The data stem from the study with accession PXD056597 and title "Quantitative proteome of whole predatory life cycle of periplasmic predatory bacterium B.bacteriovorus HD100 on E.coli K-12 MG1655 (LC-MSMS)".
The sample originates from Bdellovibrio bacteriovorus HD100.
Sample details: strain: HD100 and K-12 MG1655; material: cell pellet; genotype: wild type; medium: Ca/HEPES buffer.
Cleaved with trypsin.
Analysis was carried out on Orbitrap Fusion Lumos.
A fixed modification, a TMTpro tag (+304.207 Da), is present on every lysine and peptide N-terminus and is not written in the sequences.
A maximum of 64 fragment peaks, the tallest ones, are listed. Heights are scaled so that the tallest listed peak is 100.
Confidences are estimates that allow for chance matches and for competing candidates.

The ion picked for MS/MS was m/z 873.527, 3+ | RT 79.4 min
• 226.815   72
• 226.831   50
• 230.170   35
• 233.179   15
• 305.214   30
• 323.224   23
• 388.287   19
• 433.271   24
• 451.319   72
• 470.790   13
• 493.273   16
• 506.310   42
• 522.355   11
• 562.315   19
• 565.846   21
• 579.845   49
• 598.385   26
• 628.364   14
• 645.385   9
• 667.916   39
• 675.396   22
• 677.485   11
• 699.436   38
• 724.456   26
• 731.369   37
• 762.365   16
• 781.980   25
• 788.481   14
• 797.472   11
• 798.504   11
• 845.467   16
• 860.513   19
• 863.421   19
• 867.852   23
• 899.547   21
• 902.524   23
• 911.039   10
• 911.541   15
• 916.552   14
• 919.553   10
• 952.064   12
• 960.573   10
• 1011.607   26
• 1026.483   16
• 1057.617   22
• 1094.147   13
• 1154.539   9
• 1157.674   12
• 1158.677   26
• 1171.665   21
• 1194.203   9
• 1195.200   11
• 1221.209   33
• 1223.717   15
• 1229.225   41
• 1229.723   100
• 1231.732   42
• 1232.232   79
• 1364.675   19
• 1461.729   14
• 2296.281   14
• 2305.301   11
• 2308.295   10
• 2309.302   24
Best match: QELLNKINGTTVTFK - 0.99
Monoisotopic mass: 2617.5625 Da; Share of listed intensity explained: 32%; Source protein: Large ribosomal subunit protein bL9 (rplI, Q6MRP1); Protein positions: 66-80; Order not fixed by the main ion series: G9-T10
Assignments: y1 = 451.319; b6²⁺ = 667.916; y3 = 699.436; cleaved tag = 305.214; y2 = 598.385; b7²⁺ = 724.456; b1 = 433.271; parent-NH3³⁺ = 867.852; b5 = 902.524; y7 = 1057.617; b3 = 675.396; y5 = 899.547; y8 = 1171.665; b10²⁺ = 860.513; b2 = 562.315; b11²⁺ iso1 = 911.541; b4 = 788.481; b12-NH3²⁺ = 952.064; y4 = 798.504; b11²⁺ = 911.039; b12²⁺ = 960.573